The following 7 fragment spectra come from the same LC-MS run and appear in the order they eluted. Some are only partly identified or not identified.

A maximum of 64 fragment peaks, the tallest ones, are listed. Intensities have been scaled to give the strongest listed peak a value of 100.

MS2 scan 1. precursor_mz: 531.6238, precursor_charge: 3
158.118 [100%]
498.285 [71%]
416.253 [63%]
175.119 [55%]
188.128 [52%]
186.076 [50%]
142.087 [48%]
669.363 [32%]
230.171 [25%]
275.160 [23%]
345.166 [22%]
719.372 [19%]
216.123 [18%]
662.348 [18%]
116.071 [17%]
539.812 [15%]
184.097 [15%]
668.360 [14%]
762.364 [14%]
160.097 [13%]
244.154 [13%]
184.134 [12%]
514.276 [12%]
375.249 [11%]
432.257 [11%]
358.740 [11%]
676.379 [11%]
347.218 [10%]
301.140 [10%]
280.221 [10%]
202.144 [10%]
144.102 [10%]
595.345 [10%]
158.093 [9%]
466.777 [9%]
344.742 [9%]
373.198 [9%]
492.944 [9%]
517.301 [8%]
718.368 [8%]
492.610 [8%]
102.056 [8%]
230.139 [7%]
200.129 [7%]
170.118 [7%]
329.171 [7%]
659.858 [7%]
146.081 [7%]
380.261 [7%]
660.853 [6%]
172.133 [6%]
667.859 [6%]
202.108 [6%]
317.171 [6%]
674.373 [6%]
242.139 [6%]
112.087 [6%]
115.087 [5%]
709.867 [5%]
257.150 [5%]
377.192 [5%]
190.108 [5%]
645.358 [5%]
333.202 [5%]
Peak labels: {"y1 +R": 175.119, "y5": 762.364, "b2++ +(+229.16)-K(+229.16)E": 358.740, "b3++ +D": 416.253, "b4++ +T": 466.777, "b6++ +EK(+100.02)": 645.358, "y1-NH3": 158.093, "Imm-E": 102.056, "Imm-R-NH3": 112.087, "intact tag": 230.171}
Interpretation: (+229.16)-K(+229.16)EDTEK(+100.02)ER
Posterior probability: 55%

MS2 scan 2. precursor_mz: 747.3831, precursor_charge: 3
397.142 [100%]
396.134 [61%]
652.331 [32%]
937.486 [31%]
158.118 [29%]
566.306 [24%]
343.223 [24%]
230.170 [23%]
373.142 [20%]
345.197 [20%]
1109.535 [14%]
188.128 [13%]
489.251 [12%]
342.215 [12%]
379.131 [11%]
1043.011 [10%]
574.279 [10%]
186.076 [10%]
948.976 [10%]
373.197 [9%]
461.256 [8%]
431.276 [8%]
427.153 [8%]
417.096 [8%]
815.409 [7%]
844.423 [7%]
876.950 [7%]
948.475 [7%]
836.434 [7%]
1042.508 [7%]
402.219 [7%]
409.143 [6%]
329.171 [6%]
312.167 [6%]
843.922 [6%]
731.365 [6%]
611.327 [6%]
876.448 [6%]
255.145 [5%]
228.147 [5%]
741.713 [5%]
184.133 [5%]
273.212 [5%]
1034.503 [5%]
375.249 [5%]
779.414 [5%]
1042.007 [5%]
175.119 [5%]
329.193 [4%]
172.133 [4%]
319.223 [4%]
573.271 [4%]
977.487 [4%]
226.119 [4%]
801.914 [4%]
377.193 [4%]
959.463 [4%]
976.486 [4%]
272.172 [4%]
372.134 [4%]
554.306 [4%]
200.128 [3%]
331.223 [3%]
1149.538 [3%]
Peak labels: {"y1 +R": 175.119, "y2 +P": 272.172, "y3 +G": 329.193, "y5 +PQ": 554.306, "y6 +G": 611.327, "y8 +PA": 779.414, "y9 +G": 836.434, "y10 +T": 937.486, "y12 +GD": 1109.535, "y16++": 876.448, "y18++ +GS": 948.475, "b1 +(+229.16)-D": 345.197, "b2 +G": 402.219, "b3 +S": 489.251, "b7++": 566.306, "b9++ +GD": 652.331, "b11++ +TG": 731.365, "b13++ +PA": 815.409, "b14++ +G": 843.922, "y2-NH3": 255.145, "y3-NH3": 312.167, "y11-H2O": 1034.503, "a3": 461.256, "p-NH3+++": 741.713, "internal GPA": 226.119, "intact tag": 230.170, "b14++ isotope": 844.423, "y16++ isotope": 876.950, "y18++ isotope": 948.976}
Interpretation: (+229.16)-DGSP(+15.99)GK(+229.16)DGDTGPAGPQGPR
Posterior probability: 70%

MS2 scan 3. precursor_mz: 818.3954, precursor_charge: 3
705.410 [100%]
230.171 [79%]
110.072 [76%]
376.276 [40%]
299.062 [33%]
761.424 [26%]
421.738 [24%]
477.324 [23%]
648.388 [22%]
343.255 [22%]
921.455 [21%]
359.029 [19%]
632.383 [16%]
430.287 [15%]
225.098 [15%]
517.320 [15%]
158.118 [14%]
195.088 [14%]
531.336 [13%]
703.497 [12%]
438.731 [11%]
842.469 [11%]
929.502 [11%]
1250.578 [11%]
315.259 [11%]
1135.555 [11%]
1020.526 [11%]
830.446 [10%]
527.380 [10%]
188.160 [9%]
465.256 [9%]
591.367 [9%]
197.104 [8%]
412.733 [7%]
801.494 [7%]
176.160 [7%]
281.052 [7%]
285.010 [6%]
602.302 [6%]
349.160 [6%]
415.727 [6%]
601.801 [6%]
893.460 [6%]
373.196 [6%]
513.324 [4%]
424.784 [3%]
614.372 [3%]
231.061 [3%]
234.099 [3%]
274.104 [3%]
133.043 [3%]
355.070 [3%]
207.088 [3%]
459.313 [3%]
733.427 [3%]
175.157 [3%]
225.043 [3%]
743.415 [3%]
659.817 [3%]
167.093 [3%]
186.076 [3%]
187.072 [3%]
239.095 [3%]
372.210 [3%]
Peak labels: {"y1 +K(+229.16)": 376.276, "y2 +T": 477.324, "y3 +N": 591.367, "y4 +G": 648.388, "y5 +G": 705.410, "y6 +H": 842.469, "y6++": 421.738, "y7 +S": 929.502, "y7++": 465.256, "y10++ +SGE": 601.801, "b1 +(+229.16)-L": 343.255, "b2 +S": 430.287, "b3 +T": 531.336, "b4 +T": 632.383, "b5 +E": 761.424, "b6 +C(+57.02)": 921.455, "b7 +V": 1020.526, "b8 +D": 1135.555, "b9 +D": 1250.578, "y2-H2O": 459.313, "y6-H2O++": 412.733, "b3-H2O": 513.324, "b4-H2O": 614.372, "b5-H2O": 743.415, "a1": 315.259, "a5": 733.427, "a6": 893.460, "internal HG-CO": 167.093, "internal GE": 187.072, "internal HG": 195.088, "internal SH-CO": 197.104, "internal SH-H2O": 207.088, "internal SH": 225.098, "internal DD": 231.061, "internal SGE": 274.104, "Imm-H": 110.072, "Imm-C(cam)": 133.043, "intact tag": 230.171, "y10++ isotope": 602.302}
Interpretation: (+229.16)-LSTTEC(+57.02)VDDSGESHGGNTK(+229.16) with an M+1 precursor
Posterior probability: 99%

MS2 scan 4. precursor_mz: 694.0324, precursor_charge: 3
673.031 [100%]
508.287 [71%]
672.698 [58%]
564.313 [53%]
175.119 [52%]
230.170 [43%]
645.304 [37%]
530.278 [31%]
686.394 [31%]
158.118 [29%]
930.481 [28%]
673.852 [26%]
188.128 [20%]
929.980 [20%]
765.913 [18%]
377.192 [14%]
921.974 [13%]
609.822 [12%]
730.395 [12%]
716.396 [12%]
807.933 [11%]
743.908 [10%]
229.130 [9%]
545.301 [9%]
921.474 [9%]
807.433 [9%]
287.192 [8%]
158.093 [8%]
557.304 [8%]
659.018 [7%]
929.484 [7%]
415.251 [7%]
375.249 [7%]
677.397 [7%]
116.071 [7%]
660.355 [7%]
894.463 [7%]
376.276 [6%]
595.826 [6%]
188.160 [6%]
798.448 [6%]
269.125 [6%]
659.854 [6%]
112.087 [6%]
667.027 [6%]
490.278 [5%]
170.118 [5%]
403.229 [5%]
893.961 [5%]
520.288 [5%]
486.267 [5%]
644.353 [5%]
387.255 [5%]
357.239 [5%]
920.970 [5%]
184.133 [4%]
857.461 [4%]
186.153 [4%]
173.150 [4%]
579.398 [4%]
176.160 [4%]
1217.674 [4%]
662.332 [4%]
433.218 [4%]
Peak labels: {"y1 +R": 175.119, "y3 +VE": 403.229, "b1 +(+229.16)-G": 287.192, "b2 +Q": 415.251, "b3 +D": 530.278, "b4 +D": 645.304, "b6++ +SK(+229.16)": 545.301, "b7++ +E": 609.822, "b8++ +Q": 673.852, "b9++ +L": 730.395, "b10++ +A": 765.913, "y1-NH3": 158.093, "y4-CH4SO": 486.267, "y5-CH4SO": 557.304, "y7-CH4SO": 798.448, "a2": 387.255, "p-CH4SO+++": 672.698, "Imm-R-NH3": 112.087, "intact tag": 230.170, "p-CH4SO+++ isotope": 673.031}
Interpretation: (+229.16)-GQDDSK(+229.16)EQLAM(+15.99)VER
Posterior probability: 75%

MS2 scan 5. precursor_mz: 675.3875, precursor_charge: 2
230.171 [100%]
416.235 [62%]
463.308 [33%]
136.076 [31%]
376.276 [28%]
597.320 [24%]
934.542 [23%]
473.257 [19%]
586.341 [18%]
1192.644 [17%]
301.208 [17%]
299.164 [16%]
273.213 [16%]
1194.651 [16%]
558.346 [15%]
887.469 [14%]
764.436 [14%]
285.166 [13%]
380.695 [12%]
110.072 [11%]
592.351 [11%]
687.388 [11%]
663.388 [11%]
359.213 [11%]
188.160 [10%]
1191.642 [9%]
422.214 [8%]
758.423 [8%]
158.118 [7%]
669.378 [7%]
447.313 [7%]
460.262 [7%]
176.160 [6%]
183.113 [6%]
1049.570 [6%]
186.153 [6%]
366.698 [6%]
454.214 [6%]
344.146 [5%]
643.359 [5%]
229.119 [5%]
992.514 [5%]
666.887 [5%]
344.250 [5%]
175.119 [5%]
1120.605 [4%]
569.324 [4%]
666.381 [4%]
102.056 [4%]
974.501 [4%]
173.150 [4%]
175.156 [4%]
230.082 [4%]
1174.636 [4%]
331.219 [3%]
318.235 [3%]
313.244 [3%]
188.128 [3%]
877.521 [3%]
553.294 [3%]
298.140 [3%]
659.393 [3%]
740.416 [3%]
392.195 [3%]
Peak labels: {"y1 +K(+229.16)": 376.276, "y2 +S": 463.308, "y3 +E": 592.351, "y4 +A": 663.388, "y5 +T": 764.436, "y6 +L": 877.521, "y7 +G": 934.542, "y8 +N(+0.98)": 1049.570, "b1 +(+229.16)-A": 301.208, "b2 +N(+0.98)": 416.235, "b3 +G": 473.257, "b4 +L": 586.341, "b5 +T": 687.388, "b6 +A": 758.423, "b7 +E": 887.469, "b8 +S": 974.501, "b5-H2O": 669.378, "b6-H2O": 740.416, "a1": 273.213, "a4": 558.346, "a5": 659.393, "p-H2O++": 666.381, "Imm-E": 102.056, "intact tag": 230.171, "p-H2O++ isotope": 666.887}
Interpretation: (+229.16)-AN(+0.98)GLTAESK(+229.16)
Posterior probability: 99%

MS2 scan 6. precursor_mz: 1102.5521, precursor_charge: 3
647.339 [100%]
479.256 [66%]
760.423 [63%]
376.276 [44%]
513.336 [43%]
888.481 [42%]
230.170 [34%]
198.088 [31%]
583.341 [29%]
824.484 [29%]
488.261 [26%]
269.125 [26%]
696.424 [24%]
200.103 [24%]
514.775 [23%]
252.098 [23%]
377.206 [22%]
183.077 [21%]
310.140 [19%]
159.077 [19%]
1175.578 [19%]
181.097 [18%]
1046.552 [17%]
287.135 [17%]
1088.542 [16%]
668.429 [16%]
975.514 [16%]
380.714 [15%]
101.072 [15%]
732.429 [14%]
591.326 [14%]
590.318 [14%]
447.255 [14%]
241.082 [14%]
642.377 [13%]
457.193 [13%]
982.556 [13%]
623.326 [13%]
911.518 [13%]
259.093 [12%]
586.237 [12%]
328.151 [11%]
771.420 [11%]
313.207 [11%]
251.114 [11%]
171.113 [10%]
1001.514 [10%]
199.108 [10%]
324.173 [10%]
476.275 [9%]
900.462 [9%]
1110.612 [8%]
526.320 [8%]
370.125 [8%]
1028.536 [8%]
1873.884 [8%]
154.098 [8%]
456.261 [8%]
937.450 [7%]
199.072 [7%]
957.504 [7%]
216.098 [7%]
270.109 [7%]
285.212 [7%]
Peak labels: {"y1 +K(+229.16)": 376.276, "y2 +H": 513.336, "y3 +E": 642.377, "y4 +E": 771.420, "y5 +E": 900.462, "y6 +T": 1001.514, "y7 +S": 1088.542, "y8 +S": 1175.578, "y14": 1873.884, "y14++": 937.450, "b1 +(+229.16)-M(+15.99)": 377.206, "b2 +V": 476.275, "b4 +GG": 590.318, "b5 +G": 647.339, "b6 +L": 760.423, "b7 +Q": 888.481, "b8 +S": 975.514, "b9 +A": 1046.552, "b4-CH4SO": 526.320, "b5-CH4SO": 583.341, "b6-CH4SO": 696.424, "b7-CH4SO": 824.484, "b8-CH4SO": 911.518, "b8-H2O": 957.504, "b9-CH4SO": 982.556, "b9-H2O": 1028.536, "b10-CH4SO": 1110.612, "a6": 732.429, "internal QSA-H2O": 269.125, "internal QSA": 287.135, "internal PTE-H2O": 310.140, "internal PTE": 328.151, "internal PTEE": 457.193, "internal PTEEE": 586.237, "Imm-Q": 101.072, "intact tag": 230.170, "b4 isotope": 591.326}
Interpretation: (+229.16)-M(+15.99)VGGGLQSAQASVPTEEELSSTEEEHK(+229.16) with an M+1 precursor
Posterior probability: 99%

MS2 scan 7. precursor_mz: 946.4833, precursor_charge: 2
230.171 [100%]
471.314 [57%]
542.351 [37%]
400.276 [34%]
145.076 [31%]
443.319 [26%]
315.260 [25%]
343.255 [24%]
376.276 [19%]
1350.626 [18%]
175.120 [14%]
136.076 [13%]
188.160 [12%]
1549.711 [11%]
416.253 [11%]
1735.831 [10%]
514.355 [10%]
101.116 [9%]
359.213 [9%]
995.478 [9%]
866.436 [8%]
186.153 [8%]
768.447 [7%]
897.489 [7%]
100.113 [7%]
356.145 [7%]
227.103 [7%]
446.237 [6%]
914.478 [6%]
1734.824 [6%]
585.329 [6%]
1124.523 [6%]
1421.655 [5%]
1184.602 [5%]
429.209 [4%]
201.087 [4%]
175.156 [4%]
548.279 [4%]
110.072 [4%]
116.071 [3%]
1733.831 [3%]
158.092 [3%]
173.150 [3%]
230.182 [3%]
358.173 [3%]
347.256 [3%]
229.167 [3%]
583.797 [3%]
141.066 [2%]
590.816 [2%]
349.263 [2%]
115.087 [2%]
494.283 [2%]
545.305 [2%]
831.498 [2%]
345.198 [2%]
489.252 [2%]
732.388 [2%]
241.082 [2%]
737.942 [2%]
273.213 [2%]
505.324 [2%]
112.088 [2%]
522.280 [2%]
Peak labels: {"y1 +R": 175.120, "y4 +AGE(+14.02)": 446.237, "y5 +V": 545.305, "y8 +SAY": 866.436, "y9 +E": 995.478, "y10 +E": 1124.523, "y12 +PE": 1350.626, "y13 +A": 1421.655, "y15 +GA": 1549.711, "b1 +(+229.16)-L": 343.255, "b2 +G": 400.276, "b3 +A": 471.314, "b4 +A": 542.351, "b6 +PE": 768.447, "b7 +E": 897.489, "b10 +ESA": 1184.602, "y1-NH3": 158.092, "y3-NH3": 358.173, "y4-NH3": 429.209, "a1": 315.260, "a3": 443.319, "a4": 514.355, "internal GE(+14.02)": 201.087, "internal PE": 227.103, "internal PEE": 356.145, "Imm-R-NH3": 112.088, "Imm-Y": 136.076, "intact tag": 230.171}
Interpretation: (+229.16)-LGAAPEEESAYVAGE(+14.02)R
Posterior probability: 90%

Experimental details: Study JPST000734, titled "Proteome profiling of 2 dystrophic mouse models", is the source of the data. The biological material was derived from Mus musculus. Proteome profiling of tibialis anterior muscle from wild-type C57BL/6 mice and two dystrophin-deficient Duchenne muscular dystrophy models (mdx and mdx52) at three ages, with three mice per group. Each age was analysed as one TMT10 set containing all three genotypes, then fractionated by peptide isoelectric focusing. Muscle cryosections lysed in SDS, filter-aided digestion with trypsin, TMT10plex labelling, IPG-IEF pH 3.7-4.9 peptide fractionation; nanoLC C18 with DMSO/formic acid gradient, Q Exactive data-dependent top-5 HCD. Sample details: strain: C57BL/6 background; material: tibialis anterior muscle; health: mixed: healthy and Duchenne muscular dystrophy models; time: 16 weeks of age; multiplexed genotypes: wild type, mdx, mdx52 (3 mice each); fraction: IEF fraction 34. Peptides were produced with trypsin as the protease. The measurements used Q Exactive as the mass spectrometer and HCD for fragmentation.